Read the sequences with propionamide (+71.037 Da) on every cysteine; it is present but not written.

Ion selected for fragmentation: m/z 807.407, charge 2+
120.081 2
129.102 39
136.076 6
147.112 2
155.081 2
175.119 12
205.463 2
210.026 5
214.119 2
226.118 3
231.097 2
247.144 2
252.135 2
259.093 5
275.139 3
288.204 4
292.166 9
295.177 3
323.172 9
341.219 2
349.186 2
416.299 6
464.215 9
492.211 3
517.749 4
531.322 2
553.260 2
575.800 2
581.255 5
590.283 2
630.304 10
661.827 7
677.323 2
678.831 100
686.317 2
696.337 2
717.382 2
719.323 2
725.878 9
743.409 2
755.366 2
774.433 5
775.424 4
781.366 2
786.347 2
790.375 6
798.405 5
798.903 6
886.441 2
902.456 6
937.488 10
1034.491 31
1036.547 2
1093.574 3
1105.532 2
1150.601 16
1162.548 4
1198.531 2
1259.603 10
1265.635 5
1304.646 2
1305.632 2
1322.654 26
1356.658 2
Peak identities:
ion	m/z
immonium Y	136.076
y1	175.119
GGV internal	214.119
b2-NH3	275.139
b2	292.166
b3	349.186
y3	416.299
b4	464.215
y4	531.322
y10^2+	575.800
y12^2+	661.827
b7	677.323
y13^2+	725.878
y6	774.433
prec-H2O^2+	798.405
prec-NH3^2+	798.903
y7	937.488
y8	1036.547
y9	1093.574
y10	1150.601
b11	1198.531
y11	1265.635
y12-H2O	1304.646
y12-NH3	1305.632
y12	1322.654
Proposed sequence: YKGN(deam)GGVYGWDLKR
Certainty: 99%
Formula: C74H108N20O21
Calculated mass: 1612.7998 Da
Explained intensity: 34%
Bond coverage: 11 of 13
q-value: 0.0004
Measured neutral mass: 1612.799 Da
Residues the ladder does not order: G9-W10, L12-K13

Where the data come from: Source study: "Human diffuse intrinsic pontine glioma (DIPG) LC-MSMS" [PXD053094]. The analysed material came from Homo sapiens. Conditions of this sample: material: anti-Flag immunoprecipitate from whole-cell lysate; extract: Flag affinity pull-down, SDS-PAGE gel bands. Peptides were generated by digestion with trypsin. Fragment spectra were generated by HCD and measured on Q Exactive HF.